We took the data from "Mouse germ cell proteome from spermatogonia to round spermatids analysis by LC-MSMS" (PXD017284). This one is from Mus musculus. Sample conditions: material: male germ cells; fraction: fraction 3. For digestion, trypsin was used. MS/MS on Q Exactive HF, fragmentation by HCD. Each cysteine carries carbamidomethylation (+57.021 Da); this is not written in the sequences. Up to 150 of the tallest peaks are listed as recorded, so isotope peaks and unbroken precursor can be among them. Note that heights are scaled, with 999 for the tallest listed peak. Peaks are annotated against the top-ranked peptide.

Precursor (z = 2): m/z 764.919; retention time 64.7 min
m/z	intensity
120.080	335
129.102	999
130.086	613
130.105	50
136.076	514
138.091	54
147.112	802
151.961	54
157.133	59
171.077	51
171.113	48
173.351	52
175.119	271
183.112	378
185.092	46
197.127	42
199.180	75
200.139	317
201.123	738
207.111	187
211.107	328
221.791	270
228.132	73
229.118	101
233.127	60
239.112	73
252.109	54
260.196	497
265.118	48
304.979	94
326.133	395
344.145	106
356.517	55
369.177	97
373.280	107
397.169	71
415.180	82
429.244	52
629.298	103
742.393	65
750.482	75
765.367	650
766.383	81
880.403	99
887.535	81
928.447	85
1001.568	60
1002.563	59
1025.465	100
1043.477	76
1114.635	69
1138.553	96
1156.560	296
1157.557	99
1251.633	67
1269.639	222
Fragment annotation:
y1 +K	147.112
y2 +L	260.196
y3 +L	373.280
y6 +TYL	750.482
y7 +H	887.535
y8 +N	1001.568
b2 +EV	229.118
b3 +D	344.145
b4 +A	415.180
b8	880.403
b9 +Y	1043.477
b10 +L	1156.560
b11 +L	1269.639
y1-H2O	129.102
y1-NH3	130.086
b2-H2O	211.107
b3-H2O	326.133
b4-H2O	397.169
b9-H2O	1025.465
b10-H2O	1138.553
b11-H2O	1251.633
a2	201.123
internal-LN-CO	200.139
internal-LN	228.132
internal-HT	239.112
internal-NH	252.109
internal-TY	265.118
imm. Y	136.076
y1-H2O isotope	130.105
y8 isotope	1002.563
b10 isotope	1157.557
Candidate: EVDALNHTYLLLK - very strong
Modifications: none
Elemental formula: C70H113N17O21
Theoretical neutral mass: 1527.8297 Da
Matched intensity: 69%
Bond coverage: 11 of 12
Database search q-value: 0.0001
Precursor neutral mass: 1527.823 Da
Stretches of unproven order: E1-V2